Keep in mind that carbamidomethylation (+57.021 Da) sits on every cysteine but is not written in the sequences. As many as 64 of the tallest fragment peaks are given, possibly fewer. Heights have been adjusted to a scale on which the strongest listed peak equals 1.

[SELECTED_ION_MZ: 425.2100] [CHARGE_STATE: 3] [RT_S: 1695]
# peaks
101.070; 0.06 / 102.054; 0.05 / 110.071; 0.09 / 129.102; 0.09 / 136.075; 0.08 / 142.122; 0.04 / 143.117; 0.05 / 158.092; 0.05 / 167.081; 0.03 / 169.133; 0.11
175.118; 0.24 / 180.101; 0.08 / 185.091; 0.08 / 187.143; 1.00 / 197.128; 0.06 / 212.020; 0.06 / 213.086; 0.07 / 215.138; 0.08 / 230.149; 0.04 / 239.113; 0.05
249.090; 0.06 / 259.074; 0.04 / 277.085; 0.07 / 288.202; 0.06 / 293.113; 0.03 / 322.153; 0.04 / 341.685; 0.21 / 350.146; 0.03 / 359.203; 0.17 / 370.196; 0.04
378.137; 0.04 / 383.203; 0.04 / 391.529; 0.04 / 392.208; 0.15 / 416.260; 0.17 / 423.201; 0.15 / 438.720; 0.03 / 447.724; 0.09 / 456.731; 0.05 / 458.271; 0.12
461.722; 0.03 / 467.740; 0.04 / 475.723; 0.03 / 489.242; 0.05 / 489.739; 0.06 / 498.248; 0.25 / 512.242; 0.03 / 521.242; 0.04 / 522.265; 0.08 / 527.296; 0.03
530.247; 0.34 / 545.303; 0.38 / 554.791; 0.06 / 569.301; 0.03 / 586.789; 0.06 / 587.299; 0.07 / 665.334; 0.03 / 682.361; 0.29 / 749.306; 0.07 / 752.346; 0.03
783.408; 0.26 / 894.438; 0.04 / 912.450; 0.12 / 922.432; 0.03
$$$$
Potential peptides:
#1 TLM[Oxidation]ETHEQIR [99%]
Chemical formula: C52H88N16O19S
Theoretical neutral mass: 1272.6132 Da
Precursor error: -4.0 ppm
Share of listed intensity explained: 70%
Bond coverage: 9 of 9
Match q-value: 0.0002
From protein: Elongation factor 2 (fusA, Q6LXI2)
Position in protein: 13-22
Measured neutral mass: 1272.608 Da
Residues whose order the peaks leave open: none
Fragment assignments: 187.143 [a2], 545.303 [y4], 530.247 [y8^2], 682.361 [y5], 783.408 [y6], 498.248 [y8-CH4SO^2], 175.118 [y1], 341.685 [y5^2], 416.260 [y3], 392.208 [y6^2], 912.450 [y7], 110.071 [imm(H)], 447.724 [y7-H2O^2], 215.138 [b2], 277.085 [internal-M[Oxidation]E], 554.791 [y9-CH4SO^2], 586.789 [y9^2], 288.202 [y2], 249.090 [internal-M[Oxidation]E-CO], 101.070 [imm(Q)], 197.128 [b2-H2O], 456.731 [y7^2], 102.054 [imm(E)], 239.113 [internal-TH], 158.092 [y1-NH3], 391.529 [y9^3], 259.074 [internal-M[Oxidation]E-H2O], 894.438 [y7-H2O], 383.203 [y6-H2O^2], 521.242 [y8-H2O^2], 527.296 [y4-H2O], 665.334 [y5-NH3]

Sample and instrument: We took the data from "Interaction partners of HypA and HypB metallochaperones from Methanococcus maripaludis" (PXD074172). The material is from Methanococcus maripaludis. Sample conditions: material: Strep-Tactin affinity-purified protein complexes. Proteins were digested with trypsin. Analysis was carried out on Orbitrap Fusion Lumos.